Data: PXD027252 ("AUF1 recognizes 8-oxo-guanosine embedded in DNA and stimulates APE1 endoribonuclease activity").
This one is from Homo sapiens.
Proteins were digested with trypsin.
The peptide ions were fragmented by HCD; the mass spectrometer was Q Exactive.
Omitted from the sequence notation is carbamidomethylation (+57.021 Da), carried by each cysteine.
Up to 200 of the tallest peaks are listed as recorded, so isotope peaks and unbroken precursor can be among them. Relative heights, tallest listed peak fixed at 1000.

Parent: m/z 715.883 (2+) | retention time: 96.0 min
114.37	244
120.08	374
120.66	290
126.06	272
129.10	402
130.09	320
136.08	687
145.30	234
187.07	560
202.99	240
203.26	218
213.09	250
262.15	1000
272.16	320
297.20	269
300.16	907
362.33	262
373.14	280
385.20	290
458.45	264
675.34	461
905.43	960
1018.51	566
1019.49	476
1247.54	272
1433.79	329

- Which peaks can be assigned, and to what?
  y2 262.15, y8 905.43, b3 300.16, y9 1018.51, b2 187.07, y6 675.34, a3 272.16

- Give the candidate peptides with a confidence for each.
  GEILLTELQGDSR
Probability: 99%
Competing matches: none found

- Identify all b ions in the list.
  b2 and b3.

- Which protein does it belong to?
  Serine/threonine-protein kinase N2 (PKN2, Q16513), residues 8 to 20.

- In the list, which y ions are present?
  y2, y6, y8 and y9.